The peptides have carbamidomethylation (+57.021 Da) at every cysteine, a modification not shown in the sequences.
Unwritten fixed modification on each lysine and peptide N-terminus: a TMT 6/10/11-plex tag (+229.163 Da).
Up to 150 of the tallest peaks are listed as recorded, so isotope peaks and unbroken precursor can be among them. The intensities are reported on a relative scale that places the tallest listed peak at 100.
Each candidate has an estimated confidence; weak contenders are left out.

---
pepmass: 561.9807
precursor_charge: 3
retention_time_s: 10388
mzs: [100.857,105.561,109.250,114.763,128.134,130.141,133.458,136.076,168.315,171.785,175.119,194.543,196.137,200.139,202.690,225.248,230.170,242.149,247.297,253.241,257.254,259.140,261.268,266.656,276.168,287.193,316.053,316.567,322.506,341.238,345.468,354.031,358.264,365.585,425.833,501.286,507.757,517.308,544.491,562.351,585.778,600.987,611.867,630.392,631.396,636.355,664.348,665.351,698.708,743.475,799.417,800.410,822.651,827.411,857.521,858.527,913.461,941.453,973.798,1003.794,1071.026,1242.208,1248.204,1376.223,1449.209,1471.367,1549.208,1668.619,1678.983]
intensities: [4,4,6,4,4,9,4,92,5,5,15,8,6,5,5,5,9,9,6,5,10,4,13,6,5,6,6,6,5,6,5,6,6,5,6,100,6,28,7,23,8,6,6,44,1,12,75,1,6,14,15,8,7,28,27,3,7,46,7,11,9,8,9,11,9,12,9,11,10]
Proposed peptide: GVDYYNILQLTR, probability 0.99
Formula: C74[13C]4H123N18[15N]O22
Mass error: +0.5 ppm
Explained intensity: 63%
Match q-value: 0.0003
From protein: DnaJ homolog subfamily B member 13 (MGAL_10B056970, A0A8B6DBX9)
Position in protein: 2-13
Measured neutral mass: 1682.920 Da
Ions assigned:
| m/z | ion |
|---|---|
| 128.13 | reporter |
| 130.14 | reporter |
| 136.08 | Imm-Y |
| 175.12 | y(1) |
| 230.17 | tag ion |
| 242.15 | internal LQ |
| 259.14 | y(2)-NH3 |
| 276.17 | y(2) |
| 287.19 | b(1) |
| 358.26 | a(2) |
| 501.29 | b(3) |
| 517.31 | y(4) |
| 630.39 | y(5) |
| 631.40 | y(5) isotope |
| 636.36 | a(4) |
| 664.35 | b(4) |
| 665.35 | b(4) isotope |
| 743.48 | y(6) |
| 799.42 | a(5) |
| 827.41 | b(5) |
| 857.52 | y(7) |
| 858.53 | y(7) isotope |
| 913.46 | a(6) |
| 941.45 | b(6) |

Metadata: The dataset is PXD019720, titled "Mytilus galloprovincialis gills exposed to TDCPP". In terms of species, the sample is from Mytilus galloprovincialis. Sample conditions: run type: fraction series; material: gills; mixed conditions: control, solvent control (acetone) and TDCPP 10 µg/L at 7 and 28 days; extract: high pH reversed-phase peptide fraction; fraction: fraction 6. Proteolytic enzyme: trypsin. The instrument used was LTQ Orbitrap Elite.